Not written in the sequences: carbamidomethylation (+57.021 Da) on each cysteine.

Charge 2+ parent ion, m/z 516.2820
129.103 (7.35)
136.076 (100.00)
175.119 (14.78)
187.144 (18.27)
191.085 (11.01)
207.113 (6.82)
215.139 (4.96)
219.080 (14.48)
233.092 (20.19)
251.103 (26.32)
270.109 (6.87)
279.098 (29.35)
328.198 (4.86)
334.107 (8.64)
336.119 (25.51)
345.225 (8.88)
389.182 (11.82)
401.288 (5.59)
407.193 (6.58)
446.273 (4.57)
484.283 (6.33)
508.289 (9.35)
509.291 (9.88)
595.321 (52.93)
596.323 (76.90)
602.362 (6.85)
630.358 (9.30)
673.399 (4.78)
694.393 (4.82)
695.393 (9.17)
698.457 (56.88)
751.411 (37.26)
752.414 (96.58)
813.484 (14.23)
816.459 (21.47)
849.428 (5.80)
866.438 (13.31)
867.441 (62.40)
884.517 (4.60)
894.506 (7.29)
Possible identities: {"M(ox)ADPTVILR": "almost certain, 99%"}
PTMs: oxidation on M1; Elemental formula: C44H78N12O14S; Monoisotopic mass: 1030.5481 Da; Explained intensity: 17%; Cleavages seen: 5 of 8; Observed mass: 1030.549 Da
Assigned peaks:
698.46  y6
175.12  y1
219.08  b2
813.48  y7
191.09  a2
334.11  b3
270.11  b3-CH4SO
484.28  precursor-CH4SO++
401.29  y3
884.52  y8
Probably co-isolated: YDGVSYGLR, 2+, precursor 515.25. Ions: b2 279.10, b3 336.12, y3 345.23, y4 508.29, y5 595.32, y6 694.39, y7 751.41, y8 866.44

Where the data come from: Sample source (organism): Moorella thermoacetica ATCC 39073. Sample details: strain: ATCC 39073. Cleavage enzyme: trypsin. Setup: Orbitrap Fusion Lumos, HCD.